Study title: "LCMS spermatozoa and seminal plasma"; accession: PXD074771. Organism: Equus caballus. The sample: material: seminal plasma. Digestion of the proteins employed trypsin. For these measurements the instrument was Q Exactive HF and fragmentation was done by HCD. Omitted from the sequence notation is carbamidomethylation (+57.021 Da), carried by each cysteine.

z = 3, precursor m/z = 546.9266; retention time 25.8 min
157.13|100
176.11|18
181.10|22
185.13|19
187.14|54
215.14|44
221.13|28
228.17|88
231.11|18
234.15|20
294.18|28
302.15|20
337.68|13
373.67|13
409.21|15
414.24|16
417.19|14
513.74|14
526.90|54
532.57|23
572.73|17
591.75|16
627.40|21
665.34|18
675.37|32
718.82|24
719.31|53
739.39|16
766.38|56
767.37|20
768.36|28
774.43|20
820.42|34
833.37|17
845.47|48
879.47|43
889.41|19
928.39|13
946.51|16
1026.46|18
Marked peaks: 294.18 is y2 +FK, 409.21 is y3 +D, 889.41 is y7, 1026.46 is y8 +H, 513.74 is y8^2+, 185.13 is b2 +AI, 718.82 is y11-H2O^2+, 719.31 is y11-NH3^2+, 157.13 is a2
First choice: AIQNWHDEVHDFK, probability 0.70; another sequence or form, probability 0.30